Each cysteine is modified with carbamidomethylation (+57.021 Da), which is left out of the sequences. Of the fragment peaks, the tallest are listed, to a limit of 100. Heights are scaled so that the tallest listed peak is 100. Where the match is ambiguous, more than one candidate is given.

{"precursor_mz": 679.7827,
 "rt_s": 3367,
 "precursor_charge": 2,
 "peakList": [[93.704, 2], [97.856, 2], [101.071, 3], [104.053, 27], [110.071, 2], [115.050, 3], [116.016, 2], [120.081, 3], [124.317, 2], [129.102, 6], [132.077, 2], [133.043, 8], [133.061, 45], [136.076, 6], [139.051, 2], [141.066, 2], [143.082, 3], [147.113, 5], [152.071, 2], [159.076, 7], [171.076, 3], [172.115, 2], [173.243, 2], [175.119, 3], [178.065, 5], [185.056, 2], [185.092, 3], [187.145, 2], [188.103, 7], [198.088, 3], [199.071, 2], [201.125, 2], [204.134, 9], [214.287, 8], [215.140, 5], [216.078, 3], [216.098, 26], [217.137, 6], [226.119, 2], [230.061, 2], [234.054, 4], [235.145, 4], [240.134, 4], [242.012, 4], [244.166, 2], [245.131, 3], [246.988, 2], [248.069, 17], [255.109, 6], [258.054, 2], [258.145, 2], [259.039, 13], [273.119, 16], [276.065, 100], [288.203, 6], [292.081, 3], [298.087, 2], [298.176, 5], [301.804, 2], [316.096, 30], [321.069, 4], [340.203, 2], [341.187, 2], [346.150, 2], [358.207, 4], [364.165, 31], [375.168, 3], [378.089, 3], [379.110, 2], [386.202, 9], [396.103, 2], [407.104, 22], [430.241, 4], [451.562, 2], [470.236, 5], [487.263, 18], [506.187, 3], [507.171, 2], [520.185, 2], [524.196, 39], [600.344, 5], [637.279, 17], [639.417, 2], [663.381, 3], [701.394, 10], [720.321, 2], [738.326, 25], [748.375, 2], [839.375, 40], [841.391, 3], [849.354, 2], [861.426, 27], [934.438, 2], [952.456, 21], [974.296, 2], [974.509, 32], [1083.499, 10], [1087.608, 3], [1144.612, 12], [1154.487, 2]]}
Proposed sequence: N[Deamidated]CMLTTLCCGK
P(correct): 0.99
Molecular formula: C52H91N15O19S4
Theoretical neutral mass: 1357.5499 Da
Precursor error: +0.7 ppm
Bonds covered: 9 of 10
Taxon: Mus musculus
Order taken from the database: N1-C2
Annotated peaks: 276.065 -> b2; 839.375 -> y7; 524.196 -> y4; 364.165 -> y3; 104.053 -> imm. M; 738.326 -> y6; 407.104 -> b3; 952.456 -> y8; 248.069 -> a2; 637.279 -> y5; 259.039 -> b2-NH3; 1083.499 -> y9; 204.134 -> y2; 133.043 -> imm. C(cam); 129.102 -> y1-H2O; 217.137 -> ML-CO internal; 147.113 -> y1; 215.140 -> LT internal; 321.069 -> CC internal; 245.131 -> ML internal; 506.187 -> y4-H2O; 292.081 -> CM internal; 378.089 -> CCG internal; 375.168 -> TLC internal; 507.171 -> y4-NH3; 520.185 -> b4; 379.110 -> a3; 720.321 -> y6-H2O; 187.145 -> LT-CO internal; 258.054 -> b2-H2O

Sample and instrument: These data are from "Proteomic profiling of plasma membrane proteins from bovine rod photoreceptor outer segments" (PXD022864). Species in the dataset: Bos taurus and Mus musculus. Recorded for this sample: material: retina serial section; section number: 2. Digestion was done with trypsin. MS instrument: Q Exactive HF | fragmentation: HCD.